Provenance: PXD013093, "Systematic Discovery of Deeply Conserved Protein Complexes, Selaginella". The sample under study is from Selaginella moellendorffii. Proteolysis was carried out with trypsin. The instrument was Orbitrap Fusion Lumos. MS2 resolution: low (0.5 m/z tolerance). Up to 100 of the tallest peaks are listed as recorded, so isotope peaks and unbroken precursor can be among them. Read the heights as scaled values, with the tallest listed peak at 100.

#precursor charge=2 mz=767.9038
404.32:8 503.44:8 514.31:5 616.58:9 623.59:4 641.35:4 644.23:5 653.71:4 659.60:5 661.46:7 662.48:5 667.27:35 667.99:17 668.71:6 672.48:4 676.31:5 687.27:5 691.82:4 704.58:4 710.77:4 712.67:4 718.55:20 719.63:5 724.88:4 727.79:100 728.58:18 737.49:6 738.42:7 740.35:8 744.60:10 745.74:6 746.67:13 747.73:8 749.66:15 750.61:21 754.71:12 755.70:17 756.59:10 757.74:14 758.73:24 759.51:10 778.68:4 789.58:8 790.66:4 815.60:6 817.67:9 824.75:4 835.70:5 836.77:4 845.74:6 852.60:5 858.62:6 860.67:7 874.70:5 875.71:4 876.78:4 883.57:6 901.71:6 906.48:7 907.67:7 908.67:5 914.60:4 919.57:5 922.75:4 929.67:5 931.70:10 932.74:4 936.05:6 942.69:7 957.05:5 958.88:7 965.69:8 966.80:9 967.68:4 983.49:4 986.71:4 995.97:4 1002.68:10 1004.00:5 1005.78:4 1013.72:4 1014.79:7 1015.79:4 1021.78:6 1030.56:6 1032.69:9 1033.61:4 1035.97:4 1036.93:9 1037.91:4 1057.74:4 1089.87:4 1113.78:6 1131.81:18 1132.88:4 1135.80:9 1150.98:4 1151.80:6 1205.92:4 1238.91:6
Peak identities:
| m/z | ion |
|---|---|
| 661.46 | y5+ |
| 718.55 | y6+ |
| 719.63 | y6+ isotope |
| 746.67 | b7+ |
| 747.73 | b7+ isotope |
| 789.58 | y7+ |
| 790.66 | y7+ isotope |
| 817.67 | b8+ |
| 860.67 | y8+ |
| 874.70 | b9+ |
| 914.60 | y9-NH3+ |
| 931.70 | y9+ |
| 932.74 | y9+ isotope |
| 1013.72 | y10-NH3+ |
| 1021.78 | b10+ |
| 1135.80 | b11+ |
Rank 1: LDLYVAAAGFNPQR (near certain, 99%)
Share of listed intensity explained: 15%
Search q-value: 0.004
Order taken from the database: L1-V5, P12-R14